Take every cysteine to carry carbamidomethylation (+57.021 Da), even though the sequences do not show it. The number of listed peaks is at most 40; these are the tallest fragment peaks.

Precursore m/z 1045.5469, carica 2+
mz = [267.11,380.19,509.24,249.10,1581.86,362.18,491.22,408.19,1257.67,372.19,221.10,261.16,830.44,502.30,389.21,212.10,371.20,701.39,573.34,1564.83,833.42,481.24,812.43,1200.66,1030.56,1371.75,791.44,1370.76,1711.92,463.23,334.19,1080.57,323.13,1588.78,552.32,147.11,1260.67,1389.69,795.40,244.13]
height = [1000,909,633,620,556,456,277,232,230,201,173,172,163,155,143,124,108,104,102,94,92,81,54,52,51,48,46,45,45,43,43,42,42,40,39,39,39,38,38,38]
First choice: EHLEPNLGGLTVEQAIQNK
Estimated confidence: very high
Modified residues: none; Bond coverage: 14 of 18; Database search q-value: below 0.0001; Measured neutral mass: 2089.079 Da
Annotated peaks: 147.11 [y1], 261.16 [y2], 389.21 [y3], 502.30 [y4], 573.34 [y5], 701.39 [y6], 830.44 [y7], 1030.56 [y9], 1200.66 [y11], 1257.67 [y12], 1370.76 [y13], 1581.86 [y15], 791.44 [y15^2], 267.11 [b2], 380.19 [b3], 509.24 [b4], 833.42 [b7], 1260.67 [b12], 1389.69 [b13], 1588.78 [b15], 244.13 [y2-NH3], 371.20 [y3-H2O], 372.19 [y3-NH3], 812.43 [y7-H2O], 1564.83 [y15-NH3], 249.10 [b2-H2O], 362.18 [b3-H2O], 491.22 [b4-H2O], 481.24 [a4], 212.10 [internal-PN]

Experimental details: Taxonomy: Glycine max. Sample conditions: material: leaf; setting: growth chamber, vermiculite; time: 28 days after planting. The proteins underwent trypsin digestion. Instrument: Q Exactive HF.